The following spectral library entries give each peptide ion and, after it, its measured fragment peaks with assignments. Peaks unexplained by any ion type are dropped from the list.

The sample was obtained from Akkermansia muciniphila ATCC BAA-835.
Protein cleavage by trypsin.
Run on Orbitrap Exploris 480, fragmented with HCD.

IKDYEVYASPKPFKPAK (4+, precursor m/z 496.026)
102.0552 79 E immonium
120.0805 95 F immonium
129.1023 999 y1-H2O
130.0868 75 y1-NH3
136.0756 926 Y immonium
147.1129 170 y1
313.1895 60 int SPK
315.2030 290 y3
408.1414 96 int DYE
456.7874 245 y8++
500.3038 392 y9++
526.8167 236 y10-H2O++
535.8221 367 y10++
536.2330 75 int KDYE
608.3498 100 y11-H2O++
617.3548 553 y11++
649.3187 302 b5
666.8881 120 y12++
687.4196 605 y6
748.3871 288 b6
894.4315 89 b7-NH3
912.5724 128 y8
P(correct): 0.99

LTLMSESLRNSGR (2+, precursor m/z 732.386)
112.0867 93 R-NH3 immonium
175.1192 249 y1
187.1441 187 a2
197.1280 83 b2-H2O
215.1387 289 b2
310.2123 561 b3-H2O
319.1697 59 y3
328.2226 139 b3
395.2208 365 y7++
416.1859 82 y4-NH3
433.2135 225 y4
459.2580 68 b4
503.2548 87 y9++
560.2625 72 y10-NH3++
568.7765 124 y10++
572.2911 101 y5-NH3
616.8087 97 b11++
625.3189 216 y11++
675.8427 190 y12++
685.3793 73 y6-NH3
723.3782 982 p-H2O++
723.8757 999 p-NH3++
772.4069 279 y7-NH3
789.4252 116 y7
901.4561 187 y8-NH3
988.4816 641 y9-NH3
1005.5059 97 y9
1031.5360 84 b9
1119.5194 437 y10-NH3
1145.6196 67 b10
1232.5931 246 y11-NH3
1289.6361 199 b12
1333.6696 94 y12-NH3
P(correct): 0.99

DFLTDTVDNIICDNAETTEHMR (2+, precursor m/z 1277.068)
175.1189 180 y1
235.1080 207 a2
263.1029 399 b2
300.1204 48 int TDT-H2O
306.1592 153 y2
318.1287 84 int TDT
330.1670 57 int LTD
376.1869 304 b3
443.2177 312 y3
459.2237 95 b4-H2O
477.2346 252 b4
572.2595 128 y4
574.2515 87 b5-H2O
592.2626 104 b5
673.3092 190 y5
675.2997 260 b6-H2O
693.3094 292 b6
774.3622 537 y6
792.3821 130 b7
889.4011 49 b8-H2O
903.4017 194 y7
907.4084 105 b8
974.4345 159 y8
981.4464 78 y17++
981.9404 112 y17++ iso1
1003.4349 56 b9-H2O
1004.4326 73 b9-NH3
1021.4473 126 b9
1088.4824 421 y9
1116.5100 82 b10-H2O
1117.5148 112 b10-NH3
1134.5328 301 b10
1203.5093 228 y10
1289.5044 54 y11-NH3
1306.5133 823 y11
1402.5846 81 y12-NH3
1419.6017 999 y12
1532.6869 151 y13
1646.7368 209 y14
1762.7565 292 b16-NH3
P(correct): 0.99

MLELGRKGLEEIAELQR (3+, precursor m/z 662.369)
102.0549 55 E immonium
104.0529 227 M immonium
158.0924 139 y1-NH3
175.1191 82 y1
215.1387 43 int LE-CO
217.1370 758 a2
243.1343 56 int LE
245.1321 260 b2
374.1752 158 b3
416.2611 90 y3
537.9765 37 y14+++
545.3049 131 y4
564.3130 38 b10++
580.9931 64 y15+++
581.3262 79 y15+++ iso1
616.3423 372 y5
618.6871 144 y16+++
628.8376 74 b11++
656.3584 36 p-H2O+++
656.6990 70 p-H2O+++ iso1
685.3792 37 b12++
729.4233 168 y6
749.9211 277 y13++
797.9528 37 y14-NH3++
806.4641 431 y14++
858.4678 125 y7
861.9858 127 y15-H2O++
862.4764 157 y15-NH3++
870.9862 999 y15++
919.0204 39 y16-NH3++
927.5273 334 y16++
987.5098 62 y8
P(correct): 0.99

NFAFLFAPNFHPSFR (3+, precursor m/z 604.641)
110.0714 133 H immonium
120.0808 999 F immonium
175.1190 126 y1
191.1178 111 int FA-CO
212.1033 50 int PN
219.1127 144 int FA
233.1654 153 int FL-CO
234.1237 369 a2
245.0928 49 b2-NH3
261.1599 171 int FL
262.1188 309 b2
315.1469 50 b3-H2O
316.1310 46 b3-NH3
332.1947 89 int AFL
333.1555 277 b3
359.1721 43 int PNF
496.2279 53 int PNFH
501.2508 486 y8++
506.2723 365 y4
536.7689 121 y9++
610.3033 59 y10++
643.3299 152 y5
666.8477 34 y11++
790.4012 98 y6
904.4467 67 y7
1001.4957 502 y8
1072.5330 152 y9
1219.6049 105 y10
P(correct): 0.99